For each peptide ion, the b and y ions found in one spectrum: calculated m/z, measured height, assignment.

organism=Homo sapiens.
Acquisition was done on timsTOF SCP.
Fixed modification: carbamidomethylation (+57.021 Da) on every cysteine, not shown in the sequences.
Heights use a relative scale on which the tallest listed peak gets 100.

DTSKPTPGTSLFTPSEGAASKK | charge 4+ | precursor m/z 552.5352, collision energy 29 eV
437.7351 Th, 6 <y9²⁺>
488.2589 Th, 79 <y10²⁺>
504.3140 Th, 84 <y5>
529.2617 Th, 70 <b5>
561.3355 Th, 14 <y6>
561.7931 Th, 6 <y11²⁺>
630.3093 Th, 46 <b6>
661.8512 Th, 100 <y13²⁺>
777.4101 Th, 57 <y8>
784.3835 Th, 17 <b8>
874.4629 Th, 29 <y9>
972.4633 Th, 37 <b10>

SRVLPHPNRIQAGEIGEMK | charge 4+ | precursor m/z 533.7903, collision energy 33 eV
244.1404 Th, 36 <b2>
278.1533 Th, 33 <y2>
289.1544 Th, 11 <y5²⁺>
343.2088 Th, 37 <b3>
456.2929 Th, 100 <b4>
464.2173 Th, 26 <y4>
553.3456 Th, 31 <b5>
616.3268 Th, 22 <y11²⁺>
649.8757 Th, 36 <b11²⁺>
673.3483 Th, 49 <y12²⁺>
690.4045 Th, 40 <b6>
721.8746 Th, 73 <y13²⁺>
763.3655 Th, 25 <y7>
778.4262 Th, 41 <b14²⁺>
834.9683 Th, 33 <b15²⁺>
863.4790 Th, 29 <b16²⁺>
928.0003 Th, 25 <b17²⁺>
1075.5452 Th, 13 <y10>

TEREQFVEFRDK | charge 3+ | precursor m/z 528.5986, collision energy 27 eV
231.0975 Th, 21 <b2>
283.1583 Th, 30 <y4²⁺>
322.6536 Th, 33 <b5²⁺>
387.1987 Th, 32 <b3>
396.1878 Th, 39 <b6²⁺>
397.2138 Th, 39 <y6²⁺>
418.2408 Th, 37 <y3>
445.7220 Th, 37 <b7²⁺>
470.7480 Th, 27 <y7²⁺>
516.2413 Th, 28 <b4>
565.3093 Th, 31 <y4>
599.2986 Th, 12 <y9²⁺>
644.2998 Th, 85 <b5>
661.8280 Th, 33 <b10²⁺>
677.3491 Th, 9 <y10²⁺>
694.3519 Th, 100 <y5>
719.3415 Th, 26 <b11²⁺>
741.8704 Th, 39 <y11²⁺>
791.3682 Th, 87 <b6>
793.4203 Th, 66 <y6>
890.4366 Th, 2 <b7>
940.4887 Th, 26 <y7>
1019.4792 Th, 7 <b8>

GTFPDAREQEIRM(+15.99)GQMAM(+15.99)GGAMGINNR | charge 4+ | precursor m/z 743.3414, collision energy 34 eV
352.6790 Th, 100 <y6²⁺>
403.1976 Th, 58 <b4>
403.2048 Th, 75 <y3>
516.2889 Th, 57 <y4>
573.3104 Th, 86 <y5>
704.3508 Th, 82 <y6>
745.3628 Th, 31 <b7>
775.3879 Th, 46 <y7>
832.4094 Th, 46 <y8>
866.9072 Th, 66 <b15²⁺>
874.4053 Th, 54 <b8>
889.4308 Th, 86 <y9>
932.4274 Th, 60 <b16²⁺>
967.9460 Th, 76 <b17²⁺>
1036.4663 Th, 26 <y10>
1041.4637 Th, 35 <b18²⁺>
1069.9745 Th, 59 <b19²⁺>
1098.4852 Th, 35 <b20²⁺>
1238.5438 Th, 39 <y12>

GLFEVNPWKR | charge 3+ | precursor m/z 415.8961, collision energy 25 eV
303.2139 Th, 37 <y2>
400.2323 Th, 75 <y6²⁺>
464.7536 Th, 100 <y7²⁺>
489.2932 Th, 42 <y3>
538.2878 Th, 69 <y8²⁺>
586.3460 Th, 60 <y4>
700.3889 Th, 40 <y5>
799.4573 Th, 36 <y6>
928.4999 Th, 27 <y7>

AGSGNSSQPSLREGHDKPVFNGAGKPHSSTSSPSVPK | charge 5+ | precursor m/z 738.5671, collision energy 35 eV
244.1656 Th, 50 <y2>
343.2340 Th, 37 <y3>
351.1951 Th, 5 <y7²⁺>
387.1623 Th, 46 <b5>
557.2804 Th, 5 <y11²⁺>
561.2263 Th, 6 <b7>
605.8068 Th, 61 <y12²⁺>
689.2849 Th, 61 <b8>
762.3943 Th, 100 <y16²⁺>
819.4157 Th, 62 <y17²⁺>
854.9035 Th, 49 <b17²⁺>
889.4625 Th, 44 <y9>
976.4946 Th, 14 <y10>
1210.6062 Th, 13 <y12>